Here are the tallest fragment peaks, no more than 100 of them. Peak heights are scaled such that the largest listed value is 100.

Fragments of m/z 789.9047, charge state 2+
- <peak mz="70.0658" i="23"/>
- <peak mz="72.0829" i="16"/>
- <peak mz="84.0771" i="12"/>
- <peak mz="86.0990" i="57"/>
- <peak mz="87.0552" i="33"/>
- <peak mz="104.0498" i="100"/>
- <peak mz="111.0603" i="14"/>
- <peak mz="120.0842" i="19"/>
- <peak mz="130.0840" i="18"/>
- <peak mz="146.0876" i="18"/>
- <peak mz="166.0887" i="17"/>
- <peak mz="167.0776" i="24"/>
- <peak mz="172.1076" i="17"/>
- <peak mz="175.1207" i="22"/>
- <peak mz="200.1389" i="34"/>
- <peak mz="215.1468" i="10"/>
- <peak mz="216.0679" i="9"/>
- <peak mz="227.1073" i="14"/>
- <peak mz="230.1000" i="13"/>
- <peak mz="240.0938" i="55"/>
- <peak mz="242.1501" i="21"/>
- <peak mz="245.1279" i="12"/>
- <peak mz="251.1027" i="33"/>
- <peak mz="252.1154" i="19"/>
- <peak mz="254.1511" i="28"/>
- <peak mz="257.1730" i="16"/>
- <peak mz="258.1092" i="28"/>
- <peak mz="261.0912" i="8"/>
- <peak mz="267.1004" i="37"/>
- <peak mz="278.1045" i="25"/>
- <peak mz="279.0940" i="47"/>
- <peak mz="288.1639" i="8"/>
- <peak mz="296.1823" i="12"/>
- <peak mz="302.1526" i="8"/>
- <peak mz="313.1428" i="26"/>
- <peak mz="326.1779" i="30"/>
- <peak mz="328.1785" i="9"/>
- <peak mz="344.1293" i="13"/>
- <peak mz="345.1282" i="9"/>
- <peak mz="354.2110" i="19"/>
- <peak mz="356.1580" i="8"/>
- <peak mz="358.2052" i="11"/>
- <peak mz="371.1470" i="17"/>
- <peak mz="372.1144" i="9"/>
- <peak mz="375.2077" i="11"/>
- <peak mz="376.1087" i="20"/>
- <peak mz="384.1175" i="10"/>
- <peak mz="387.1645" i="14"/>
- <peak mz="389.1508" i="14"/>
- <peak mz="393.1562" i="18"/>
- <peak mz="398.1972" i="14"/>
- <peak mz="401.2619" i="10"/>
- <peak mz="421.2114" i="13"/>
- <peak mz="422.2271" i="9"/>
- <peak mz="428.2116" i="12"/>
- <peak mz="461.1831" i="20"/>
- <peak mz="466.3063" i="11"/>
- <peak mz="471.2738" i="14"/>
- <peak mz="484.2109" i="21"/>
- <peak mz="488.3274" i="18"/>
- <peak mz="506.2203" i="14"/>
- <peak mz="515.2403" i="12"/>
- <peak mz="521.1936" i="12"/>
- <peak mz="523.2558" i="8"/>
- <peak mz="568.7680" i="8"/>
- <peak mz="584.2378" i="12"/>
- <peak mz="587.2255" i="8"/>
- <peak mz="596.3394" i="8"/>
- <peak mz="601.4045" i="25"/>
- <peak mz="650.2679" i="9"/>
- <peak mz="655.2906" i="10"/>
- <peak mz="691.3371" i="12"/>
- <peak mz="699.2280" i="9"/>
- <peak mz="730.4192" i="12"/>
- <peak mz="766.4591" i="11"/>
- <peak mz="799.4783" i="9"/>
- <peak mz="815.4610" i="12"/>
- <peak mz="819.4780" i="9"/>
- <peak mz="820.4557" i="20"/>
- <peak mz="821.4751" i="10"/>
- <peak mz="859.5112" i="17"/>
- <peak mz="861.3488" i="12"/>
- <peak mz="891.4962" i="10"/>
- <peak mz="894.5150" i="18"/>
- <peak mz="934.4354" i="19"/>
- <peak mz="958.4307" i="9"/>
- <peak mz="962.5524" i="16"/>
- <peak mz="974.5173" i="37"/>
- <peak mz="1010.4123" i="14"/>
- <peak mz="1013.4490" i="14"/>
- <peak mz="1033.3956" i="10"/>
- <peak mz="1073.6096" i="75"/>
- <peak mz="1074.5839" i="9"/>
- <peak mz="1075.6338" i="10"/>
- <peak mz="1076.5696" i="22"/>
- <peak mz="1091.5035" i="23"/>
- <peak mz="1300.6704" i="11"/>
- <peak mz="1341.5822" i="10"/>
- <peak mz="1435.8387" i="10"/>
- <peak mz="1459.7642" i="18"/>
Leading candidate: DYNIVDEELSILR
Probability: 99%
Next best: -
Modifications: none; Monoisotopic mass: 1577.7937 Da; Share of listed intensity explained: 28%; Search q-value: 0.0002; Residues the ladder does not order: D1-Y2, S10-L12
Identified fragments: y9 at 1073.6096 | imm. L/I at 86.0990 | b2 at 279.0940 | y8 at 974.5173 | imm. N at 87.0552 | a2 at 251.1027 | y5 at 601.4045 | b9 at 1091.5035 | y1 at 175.1207 | b3-NH3 at 376.1087 | b3 at 393.1562 | y4 at 488.3274 | y7 at 859.5112 | imm. V at 72.0829 | y4-NH3 at 471.2738 | b4 at 506.2203 | y6 at 730.4192 | y11 at 1300.6704 | b2-H2O at 261.0912

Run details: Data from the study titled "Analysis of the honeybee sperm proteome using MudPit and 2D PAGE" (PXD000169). The sample under study is from Apis mellifera. Recorded for this sample: material: sperm; time: adult male, 2-3 weeks after emergence; method: MudPIT, strong cation exchange then C18, Agilent QTOF. The protease used was trypsin.